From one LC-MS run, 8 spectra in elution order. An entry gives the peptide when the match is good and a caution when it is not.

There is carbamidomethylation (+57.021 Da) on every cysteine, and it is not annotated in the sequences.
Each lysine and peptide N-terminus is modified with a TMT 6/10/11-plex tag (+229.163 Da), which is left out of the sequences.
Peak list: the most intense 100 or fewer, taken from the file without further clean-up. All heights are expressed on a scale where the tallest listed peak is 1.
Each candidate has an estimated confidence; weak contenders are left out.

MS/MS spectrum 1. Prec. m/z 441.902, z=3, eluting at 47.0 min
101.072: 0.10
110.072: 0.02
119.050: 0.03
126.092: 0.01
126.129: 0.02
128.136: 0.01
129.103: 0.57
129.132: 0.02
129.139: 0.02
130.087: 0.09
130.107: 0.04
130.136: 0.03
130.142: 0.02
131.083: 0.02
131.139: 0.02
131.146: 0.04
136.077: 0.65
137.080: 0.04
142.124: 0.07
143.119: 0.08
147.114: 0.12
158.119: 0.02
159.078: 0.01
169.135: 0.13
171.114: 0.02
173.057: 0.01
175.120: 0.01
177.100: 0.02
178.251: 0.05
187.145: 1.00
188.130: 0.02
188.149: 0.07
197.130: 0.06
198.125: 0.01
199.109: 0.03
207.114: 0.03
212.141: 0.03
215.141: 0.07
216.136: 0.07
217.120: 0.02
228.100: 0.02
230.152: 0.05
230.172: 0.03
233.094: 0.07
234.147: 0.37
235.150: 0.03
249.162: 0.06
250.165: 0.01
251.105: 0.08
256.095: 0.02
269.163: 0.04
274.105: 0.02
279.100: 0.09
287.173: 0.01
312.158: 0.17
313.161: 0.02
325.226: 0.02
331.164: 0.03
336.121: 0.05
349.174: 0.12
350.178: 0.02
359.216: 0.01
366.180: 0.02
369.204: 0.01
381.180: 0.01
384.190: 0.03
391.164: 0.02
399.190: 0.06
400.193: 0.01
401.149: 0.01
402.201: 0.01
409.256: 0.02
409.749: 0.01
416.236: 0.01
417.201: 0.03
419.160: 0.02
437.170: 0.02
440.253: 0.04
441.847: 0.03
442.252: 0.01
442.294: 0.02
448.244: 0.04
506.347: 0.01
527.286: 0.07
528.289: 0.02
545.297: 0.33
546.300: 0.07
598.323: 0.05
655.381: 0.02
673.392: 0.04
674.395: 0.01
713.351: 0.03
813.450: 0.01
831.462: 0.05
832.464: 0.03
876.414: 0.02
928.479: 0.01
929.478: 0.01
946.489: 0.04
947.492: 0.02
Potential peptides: unknown
Neutral mass: 1322.684 Da

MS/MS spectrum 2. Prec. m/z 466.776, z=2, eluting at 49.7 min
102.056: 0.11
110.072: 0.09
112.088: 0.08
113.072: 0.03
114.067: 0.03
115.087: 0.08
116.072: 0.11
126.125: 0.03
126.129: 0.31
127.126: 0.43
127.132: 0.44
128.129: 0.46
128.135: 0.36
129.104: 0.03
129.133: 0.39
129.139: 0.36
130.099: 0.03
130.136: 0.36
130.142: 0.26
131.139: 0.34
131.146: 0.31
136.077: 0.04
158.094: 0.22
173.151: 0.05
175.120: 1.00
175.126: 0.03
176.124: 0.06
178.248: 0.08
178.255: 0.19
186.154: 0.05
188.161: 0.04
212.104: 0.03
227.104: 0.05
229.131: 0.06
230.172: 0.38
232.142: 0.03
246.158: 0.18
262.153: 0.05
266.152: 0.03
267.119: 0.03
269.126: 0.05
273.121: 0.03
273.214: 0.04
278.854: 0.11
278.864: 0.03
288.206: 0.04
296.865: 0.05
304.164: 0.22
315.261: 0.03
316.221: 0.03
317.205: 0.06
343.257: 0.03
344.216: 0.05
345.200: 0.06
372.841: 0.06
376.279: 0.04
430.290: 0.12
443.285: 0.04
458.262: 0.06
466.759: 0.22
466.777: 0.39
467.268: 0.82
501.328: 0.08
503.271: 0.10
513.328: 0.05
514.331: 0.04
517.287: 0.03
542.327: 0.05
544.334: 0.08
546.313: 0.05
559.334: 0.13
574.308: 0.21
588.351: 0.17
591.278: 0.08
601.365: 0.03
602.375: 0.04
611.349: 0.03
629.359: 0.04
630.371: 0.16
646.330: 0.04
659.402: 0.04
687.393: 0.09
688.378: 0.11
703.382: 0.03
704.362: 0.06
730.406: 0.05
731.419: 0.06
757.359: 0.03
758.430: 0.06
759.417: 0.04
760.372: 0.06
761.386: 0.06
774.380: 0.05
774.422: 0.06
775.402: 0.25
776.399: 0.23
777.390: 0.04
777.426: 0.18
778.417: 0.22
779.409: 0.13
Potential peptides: unassigned
Neutral mass: 931.537 Da

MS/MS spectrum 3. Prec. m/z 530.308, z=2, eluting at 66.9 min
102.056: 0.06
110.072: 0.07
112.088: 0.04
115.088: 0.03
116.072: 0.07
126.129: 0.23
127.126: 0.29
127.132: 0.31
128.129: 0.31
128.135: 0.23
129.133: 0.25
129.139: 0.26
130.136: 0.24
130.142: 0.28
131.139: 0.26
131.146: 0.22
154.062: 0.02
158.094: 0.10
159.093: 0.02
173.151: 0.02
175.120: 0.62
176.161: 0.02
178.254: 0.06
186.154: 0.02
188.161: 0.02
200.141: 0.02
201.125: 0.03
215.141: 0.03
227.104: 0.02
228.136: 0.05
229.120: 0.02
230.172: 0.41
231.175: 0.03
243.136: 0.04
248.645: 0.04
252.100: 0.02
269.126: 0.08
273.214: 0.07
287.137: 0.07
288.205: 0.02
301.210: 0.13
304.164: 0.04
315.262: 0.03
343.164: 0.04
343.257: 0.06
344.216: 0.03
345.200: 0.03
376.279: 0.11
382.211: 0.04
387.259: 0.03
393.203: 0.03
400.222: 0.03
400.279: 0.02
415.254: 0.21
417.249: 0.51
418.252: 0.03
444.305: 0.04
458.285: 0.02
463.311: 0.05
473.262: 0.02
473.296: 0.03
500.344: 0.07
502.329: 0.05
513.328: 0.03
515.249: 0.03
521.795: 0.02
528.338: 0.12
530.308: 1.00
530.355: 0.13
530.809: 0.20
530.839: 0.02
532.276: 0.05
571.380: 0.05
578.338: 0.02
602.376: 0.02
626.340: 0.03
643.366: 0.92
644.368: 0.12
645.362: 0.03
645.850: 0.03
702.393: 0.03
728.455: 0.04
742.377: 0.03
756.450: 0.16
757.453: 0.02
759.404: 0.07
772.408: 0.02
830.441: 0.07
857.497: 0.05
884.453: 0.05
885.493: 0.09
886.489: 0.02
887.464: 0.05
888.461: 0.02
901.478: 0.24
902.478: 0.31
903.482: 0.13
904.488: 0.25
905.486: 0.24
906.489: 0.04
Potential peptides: no confident match
Neutral mass: 1058.601 Da

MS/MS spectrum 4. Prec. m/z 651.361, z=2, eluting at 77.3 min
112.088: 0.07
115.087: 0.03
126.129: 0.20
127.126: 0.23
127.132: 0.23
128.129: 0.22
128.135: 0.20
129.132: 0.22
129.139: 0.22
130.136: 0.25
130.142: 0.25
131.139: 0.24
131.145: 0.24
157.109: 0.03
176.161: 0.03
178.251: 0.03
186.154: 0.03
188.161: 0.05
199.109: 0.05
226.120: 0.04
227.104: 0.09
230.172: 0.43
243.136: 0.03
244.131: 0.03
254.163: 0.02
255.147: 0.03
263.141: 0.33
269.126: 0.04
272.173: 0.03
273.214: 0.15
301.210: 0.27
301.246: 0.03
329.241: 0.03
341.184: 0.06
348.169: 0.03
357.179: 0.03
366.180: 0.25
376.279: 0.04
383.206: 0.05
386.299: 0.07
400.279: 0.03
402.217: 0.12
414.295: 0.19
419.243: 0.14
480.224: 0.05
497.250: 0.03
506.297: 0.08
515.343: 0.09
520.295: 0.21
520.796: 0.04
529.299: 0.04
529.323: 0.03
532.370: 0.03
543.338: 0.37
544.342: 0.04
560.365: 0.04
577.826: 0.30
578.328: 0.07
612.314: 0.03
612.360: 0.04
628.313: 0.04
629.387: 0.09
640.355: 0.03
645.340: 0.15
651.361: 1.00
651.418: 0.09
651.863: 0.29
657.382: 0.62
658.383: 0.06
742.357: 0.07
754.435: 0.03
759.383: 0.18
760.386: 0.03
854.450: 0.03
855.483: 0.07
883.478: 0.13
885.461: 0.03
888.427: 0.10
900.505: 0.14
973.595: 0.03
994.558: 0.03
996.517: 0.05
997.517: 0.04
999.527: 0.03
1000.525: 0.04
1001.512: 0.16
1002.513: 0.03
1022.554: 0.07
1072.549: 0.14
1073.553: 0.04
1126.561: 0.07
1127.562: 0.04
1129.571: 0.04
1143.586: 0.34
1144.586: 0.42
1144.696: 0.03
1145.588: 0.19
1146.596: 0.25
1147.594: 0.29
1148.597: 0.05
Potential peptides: unknown
Neutral mass: 1300.707 Da

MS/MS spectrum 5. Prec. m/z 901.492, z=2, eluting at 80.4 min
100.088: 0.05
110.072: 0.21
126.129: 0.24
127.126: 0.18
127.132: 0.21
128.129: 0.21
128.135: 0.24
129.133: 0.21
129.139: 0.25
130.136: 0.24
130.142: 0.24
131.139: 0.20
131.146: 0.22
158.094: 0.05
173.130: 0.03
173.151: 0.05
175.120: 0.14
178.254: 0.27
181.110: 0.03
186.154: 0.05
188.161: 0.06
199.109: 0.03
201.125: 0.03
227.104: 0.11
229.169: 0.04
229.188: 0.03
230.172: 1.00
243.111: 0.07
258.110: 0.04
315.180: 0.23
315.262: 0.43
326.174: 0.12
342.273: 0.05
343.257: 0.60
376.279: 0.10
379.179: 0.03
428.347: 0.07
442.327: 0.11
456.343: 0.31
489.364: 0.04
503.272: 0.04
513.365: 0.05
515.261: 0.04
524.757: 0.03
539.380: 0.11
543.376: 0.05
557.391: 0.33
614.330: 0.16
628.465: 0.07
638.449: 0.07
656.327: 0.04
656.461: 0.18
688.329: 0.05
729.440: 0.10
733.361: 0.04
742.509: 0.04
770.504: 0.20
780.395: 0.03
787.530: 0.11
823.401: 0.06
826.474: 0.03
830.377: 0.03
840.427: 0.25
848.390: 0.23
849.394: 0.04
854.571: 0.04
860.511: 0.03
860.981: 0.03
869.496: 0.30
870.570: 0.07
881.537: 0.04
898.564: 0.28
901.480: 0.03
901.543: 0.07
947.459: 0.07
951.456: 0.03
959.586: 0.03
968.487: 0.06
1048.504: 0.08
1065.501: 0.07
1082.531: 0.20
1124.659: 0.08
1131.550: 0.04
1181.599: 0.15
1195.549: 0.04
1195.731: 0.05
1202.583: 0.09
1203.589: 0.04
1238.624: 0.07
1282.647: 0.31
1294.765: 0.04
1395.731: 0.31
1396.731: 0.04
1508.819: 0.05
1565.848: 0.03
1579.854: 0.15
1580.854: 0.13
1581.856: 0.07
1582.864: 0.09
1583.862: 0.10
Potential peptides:
#1 IITVNQPEVAEGM[+15.9949]R 85%
Elemental formula: C74[13C]4H133N20[15N]O25S
Share of listed intensity explained: 70%
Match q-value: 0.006
Neutral mass: 1800.969 Da
Peak annotations: 126.129 is tag reporter, 127.126 is tag reporter, 127.132 is tag reporter, 128.129 is tag reporter, 128.135 is tag reporter, 129.133 is tag reporter, 129.139 is tag reporter, 130.136 is tag reporter, 130.142 is tag reporter, 131.139 is tag reporter, 131.146 is tag reporter, 158.094 is y(1)-NH3, 175.120 is y(1), 230.172 is tag ion, 258.110 is int. AEG, 315.180 is y(3)-CH4SO, 315.262 is a(1), 326.174 is int. PEV, 343.257 is b(1), 379.179 is y(3), 428.347 is a(2), 456.343 is b(2), 515.261 is y(5)-CH4SO, 539.380 is b(3)-H2O, 557.391 is b(3), 614.330 is y(6)-CH4SO, 628.465 is a(4), 638.449 is b(4)-H2O, 656.461 is b(4), 742.509 is a(5), 770.504 is b(5), 840.427 is y(8)-CH4SO, 869.496 is precursor-CH4SO++, 870.570 is a(6), 881.537 is b(6)-NH3, 898.564 is b(6), 968.487 is y(9)-CH4SO, 1082.531 is y(10)-CH4SO, 1124.659 is b(8), 1181.599 is y(11)-CH4SO, 1282.647 is y(12)-CH4SO, 1294.765 is b(10), 1395.731 is y(13)-CH4SO, 1396.731 is y(13)-CH4SO iso1

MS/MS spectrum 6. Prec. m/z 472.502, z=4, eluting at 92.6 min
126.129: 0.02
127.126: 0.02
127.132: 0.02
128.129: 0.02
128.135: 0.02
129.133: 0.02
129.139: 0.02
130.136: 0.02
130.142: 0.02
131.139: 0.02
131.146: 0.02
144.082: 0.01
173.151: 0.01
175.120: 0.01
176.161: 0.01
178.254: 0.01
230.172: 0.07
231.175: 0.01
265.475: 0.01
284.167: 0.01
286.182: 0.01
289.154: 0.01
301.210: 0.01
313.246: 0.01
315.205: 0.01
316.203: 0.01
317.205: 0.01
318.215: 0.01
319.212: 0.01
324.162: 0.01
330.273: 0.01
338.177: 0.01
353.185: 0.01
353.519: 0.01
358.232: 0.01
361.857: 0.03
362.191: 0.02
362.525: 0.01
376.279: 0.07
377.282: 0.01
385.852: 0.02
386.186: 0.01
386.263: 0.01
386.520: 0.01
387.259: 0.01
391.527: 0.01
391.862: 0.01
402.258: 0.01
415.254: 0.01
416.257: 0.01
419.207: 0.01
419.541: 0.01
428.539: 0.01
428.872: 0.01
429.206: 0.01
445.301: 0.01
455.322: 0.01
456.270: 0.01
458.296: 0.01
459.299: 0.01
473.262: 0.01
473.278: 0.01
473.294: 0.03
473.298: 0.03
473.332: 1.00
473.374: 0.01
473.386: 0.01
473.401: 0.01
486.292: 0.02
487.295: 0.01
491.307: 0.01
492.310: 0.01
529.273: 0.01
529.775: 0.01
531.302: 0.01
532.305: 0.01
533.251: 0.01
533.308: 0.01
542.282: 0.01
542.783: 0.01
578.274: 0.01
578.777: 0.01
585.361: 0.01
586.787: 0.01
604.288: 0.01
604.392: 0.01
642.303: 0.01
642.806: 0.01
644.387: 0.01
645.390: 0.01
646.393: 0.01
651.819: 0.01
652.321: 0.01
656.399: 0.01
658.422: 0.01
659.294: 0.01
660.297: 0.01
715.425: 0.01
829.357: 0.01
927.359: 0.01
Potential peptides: no peptide assigned
Neutral mass: 1885.979 Da

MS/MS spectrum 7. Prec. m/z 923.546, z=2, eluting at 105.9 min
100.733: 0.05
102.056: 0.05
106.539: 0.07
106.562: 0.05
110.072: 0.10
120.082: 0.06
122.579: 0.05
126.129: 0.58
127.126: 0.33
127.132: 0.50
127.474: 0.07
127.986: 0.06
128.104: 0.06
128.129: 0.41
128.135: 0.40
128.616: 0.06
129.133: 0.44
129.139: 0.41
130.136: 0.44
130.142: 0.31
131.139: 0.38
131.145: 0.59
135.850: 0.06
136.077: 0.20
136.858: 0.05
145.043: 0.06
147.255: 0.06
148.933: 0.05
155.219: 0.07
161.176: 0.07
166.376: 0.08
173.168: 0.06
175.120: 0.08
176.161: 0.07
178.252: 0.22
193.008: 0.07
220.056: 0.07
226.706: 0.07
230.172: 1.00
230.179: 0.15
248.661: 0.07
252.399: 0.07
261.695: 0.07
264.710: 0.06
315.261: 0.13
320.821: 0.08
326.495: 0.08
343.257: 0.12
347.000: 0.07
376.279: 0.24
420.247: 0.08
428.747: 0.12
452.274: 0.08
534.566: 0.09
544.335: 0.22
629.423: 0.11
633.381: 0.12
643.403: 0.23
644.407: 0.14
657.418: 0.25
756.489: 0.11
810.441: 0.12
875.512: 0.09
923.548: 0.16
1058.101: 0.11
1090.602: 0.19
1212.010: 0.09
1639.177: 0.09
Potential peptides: no confident match
Neutral mass: 1845.077 Da

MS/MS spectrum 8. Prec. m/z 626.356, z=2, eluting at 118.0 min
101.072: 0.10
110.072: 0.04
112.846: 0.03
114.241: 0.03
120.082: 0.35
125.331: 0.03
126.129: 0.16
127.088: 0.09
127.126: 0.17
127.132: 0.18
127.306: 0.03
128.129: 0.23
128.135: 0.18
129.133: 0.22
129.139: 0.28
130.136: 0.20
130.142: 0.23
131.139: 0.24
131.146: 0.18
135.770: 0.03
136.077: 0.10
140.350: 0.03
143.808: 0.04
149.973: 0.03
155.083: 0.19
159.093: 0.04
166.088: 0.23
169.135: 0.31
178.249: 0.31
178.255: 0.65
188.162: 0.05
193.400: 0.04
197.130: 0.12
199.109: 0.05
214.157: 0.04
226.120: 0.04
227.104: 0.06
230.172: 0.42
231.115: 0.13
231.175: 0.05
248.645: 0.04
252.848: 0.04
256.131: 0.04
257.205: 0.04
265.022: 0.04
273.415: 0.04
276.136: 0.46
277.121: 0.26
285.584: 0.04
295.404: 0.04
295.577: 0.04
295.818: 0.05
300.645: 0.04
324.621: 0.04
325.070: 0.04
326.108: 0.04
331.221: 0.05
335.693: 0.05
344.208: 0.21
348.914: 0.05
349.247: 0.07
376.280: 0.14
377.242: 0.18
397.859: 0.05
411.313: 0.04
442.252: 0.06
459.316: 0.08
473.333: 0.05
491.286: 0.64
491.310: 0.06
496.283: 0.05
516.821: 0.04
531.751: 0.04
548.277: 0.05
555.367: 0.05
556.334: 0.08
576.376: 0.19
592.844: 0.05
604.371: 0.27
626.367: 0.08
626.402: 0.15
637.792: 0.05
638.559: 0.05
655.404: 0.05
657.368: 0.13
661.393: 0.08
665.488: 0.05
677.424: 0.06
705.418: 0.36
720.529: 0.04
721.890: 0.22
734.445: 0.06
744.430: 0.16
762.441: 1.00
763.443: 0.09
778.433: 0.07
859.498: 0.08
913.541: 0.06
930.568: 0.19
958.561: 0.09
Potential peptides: unassigned
Neutral mass: 1250.697 Da

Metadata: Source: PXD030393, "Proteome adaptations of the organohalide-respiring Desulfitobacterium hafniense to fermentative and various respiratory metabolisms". Biological source: Desulfitobacterium hafniense DCB-2. Sample details: strain: DCB-2; material: cells; extract: OFF-Gel peptide fraction; fraction: 02. The sample was digested using trypsin. Fragmentation: HCD; instrument: Orbitrap Fusion Lumos.